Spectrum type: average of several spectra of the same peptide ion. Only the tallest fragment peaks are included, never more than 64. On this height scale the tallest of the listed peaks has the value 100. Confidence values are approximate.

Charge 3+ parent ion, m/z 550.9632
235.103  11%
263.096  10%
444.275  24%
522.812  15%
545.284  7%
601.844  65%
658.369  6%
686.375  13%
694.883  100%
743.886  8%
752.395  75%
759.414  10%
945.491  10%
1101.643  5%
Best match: FDWTGPLRPHPISK [0.90]
Modifications: none
Monoisotopic mass: 1649.8678 Da
Cleavages seen: 6 of 13
Order not fixed by the main ion series: P6-H10, P11-K14
Annotated peaks:
* 444.275 = y4
* 522.812 = y9++
* 1101.643 = y10
* 601.844 = y11++
* 694.883 = y12++
* 752.395 = y13++
* 263.096 = b2
* 686.375 = y12-NH3++
* 235.103 = a2
* 545.284 = prec-NH3+++

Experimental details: Taxon: Zea mays. Frag. method: CID.